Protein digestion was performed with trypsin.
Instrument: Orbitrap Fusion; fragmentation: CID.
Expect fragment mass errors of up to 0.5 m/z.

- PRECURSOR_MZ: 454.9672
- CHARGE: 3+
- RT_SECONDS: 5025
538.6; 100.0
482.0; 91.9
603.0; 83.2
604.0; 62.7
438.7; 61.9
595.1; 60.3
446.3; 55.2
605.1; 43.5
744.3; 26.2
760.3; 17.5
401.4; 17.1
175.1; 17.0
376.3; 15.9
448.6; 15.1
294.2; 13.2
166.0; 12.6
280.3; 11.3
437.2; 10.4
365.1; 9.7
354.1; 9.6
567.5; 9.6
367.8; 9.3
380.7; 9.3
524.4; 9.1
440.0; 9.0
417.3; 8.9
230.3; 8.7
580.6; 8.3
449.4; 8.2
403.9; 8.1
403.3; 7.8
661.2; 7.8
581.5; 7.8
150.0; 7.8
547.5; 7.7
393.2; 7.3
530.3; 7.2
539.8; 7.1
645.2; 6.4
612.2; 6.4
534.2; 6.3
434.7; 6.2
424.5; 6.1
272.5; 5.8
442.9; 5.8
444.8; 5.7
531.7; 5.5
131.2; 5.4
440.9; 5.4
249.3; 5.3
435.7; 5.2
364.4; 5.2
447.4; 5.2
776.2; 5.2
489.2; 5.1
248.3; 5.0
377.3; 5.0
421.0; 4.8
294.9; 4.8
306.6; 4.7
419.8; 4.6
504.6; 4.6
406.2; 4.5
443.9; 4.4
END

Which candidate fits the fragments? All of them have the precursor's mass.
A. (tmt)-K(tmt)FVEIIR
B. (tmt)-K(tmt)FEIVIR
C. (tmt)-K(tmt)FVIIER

(A)

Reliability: 98%
Ions assigned: 175.1 -> y1; 401.4 -> y3; 530.3 -> y4; 294.2 -> b1(2+); 367.8 -> b2(2+); 417.3 -> b3(2+); 482.0 -> b4(2+); 538.6 -> b5(2+); 595.1 -> b6(2+)